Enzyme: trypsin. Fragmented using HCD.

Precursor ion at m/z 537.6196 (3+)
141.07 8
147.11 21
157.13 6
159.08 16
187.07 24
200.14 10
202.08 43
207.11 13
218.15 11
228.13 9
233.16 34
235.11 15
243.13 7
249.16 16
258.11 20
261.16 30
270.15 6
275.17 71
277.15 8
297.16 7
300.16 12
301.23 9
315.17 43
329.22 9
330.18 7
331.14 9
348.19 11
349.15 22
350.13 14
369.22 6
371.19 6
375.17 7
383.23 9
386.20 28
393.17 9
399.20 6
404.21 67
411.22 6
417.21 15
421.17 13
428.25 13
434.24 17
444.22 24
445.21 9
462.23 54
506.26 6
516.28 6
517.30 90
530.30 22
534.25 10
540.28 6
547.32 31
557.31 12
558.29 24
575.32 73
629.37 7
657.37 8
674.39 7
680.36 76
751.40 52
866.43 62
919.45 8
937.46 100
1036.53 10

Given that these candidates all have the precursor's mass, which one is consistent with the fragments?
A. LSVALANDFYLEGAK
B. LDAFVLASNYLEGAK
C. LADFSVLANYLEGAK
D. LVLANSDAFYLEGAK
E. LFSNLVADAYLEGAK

E, LFSNLVADAYLEGAK. Number of matched b and y ions: 6 for A, 7 for B, 8 for C, 6 for D and 15 for E.

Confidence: 99%
Fragment annotation: 147.11: y1; 159.08: int. AD-CO; 187.07: int. AD; 200.14: y2-H2O; 202.08: int. SN; 207.11: int. FS-CO; 218.15: y2; 228.13: int. NL; 233.16: a2; 235.11: int. FS; 243.13: int. LE; 249.16: int. YL-CO; 258.11: int. ADA; 261.16: b2; 275.17: y3; 277.15: int. YL; 297.16: int. SNL-H2O; 300.16: int. LEG; 315.17: int. SNL; 330.18: b3-H2O; 331.14: int. FSN-H2O; 348.19: b3; 349.15: int. FSN; 350.13: int. DAY; 371.19: int. LEGA; 386.20: y4-H2O; 404.21: y4; 421.17: int. ADAY; 434.24: a4; 444.22: b4-H2O; 462.23: b4; 517.30: y5; 547.32: a5; 557.31: b5-H2O; 558.29: b5-NH3; 575.32: b5; 674.39: b6; 680.36: y6; 751.40: y7; 866.43: y8; 919.45: y9-H2O; 937.46: y9; 1036.53: y10